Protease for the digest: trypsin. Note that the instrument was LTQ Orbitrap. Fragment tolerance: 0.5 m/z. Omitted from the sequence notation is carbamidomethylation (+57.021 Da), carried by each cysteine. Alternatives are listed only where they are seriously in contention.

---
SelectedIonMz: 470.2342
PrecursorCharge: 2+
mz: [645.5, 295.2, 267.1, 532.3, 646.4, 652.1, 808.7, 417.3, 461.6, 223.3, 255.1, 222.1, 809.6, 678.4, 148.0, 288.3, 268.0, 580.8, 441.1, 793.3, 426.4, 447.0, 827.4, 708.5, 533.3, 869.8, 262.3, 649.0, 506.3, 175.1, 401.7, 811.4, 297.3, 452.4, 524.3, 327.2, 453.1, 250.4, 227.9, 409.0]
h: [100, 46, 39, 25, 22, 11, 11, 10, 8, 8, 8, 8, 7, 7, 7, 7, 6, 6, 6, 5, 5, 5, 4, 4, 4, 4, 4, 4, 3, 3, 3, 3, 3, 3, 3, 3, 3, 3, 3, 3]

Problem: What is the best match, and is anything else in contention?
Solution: MYIDEIR, 0.99

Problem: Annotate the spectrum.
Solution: y1 at 175.1, a2 at 267.1, y2 at 288.3, b2 at 295.2, y3 at 417.3, parent-18^2+ at 461.6, y4 at 532.3, y4 isotope at 533.3, y5 at 645.5, y5 isotope at 646.4

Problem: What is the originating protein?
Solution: HEAT repeat, putative (Q53K35), residues 175 to 181; number of other genes with the same peptide: 2.

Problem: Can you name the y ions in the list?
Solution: y1, y2, y3, y4 and y5.

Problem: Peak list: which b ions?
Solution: b2.

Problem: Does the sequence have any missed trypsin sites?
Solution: None.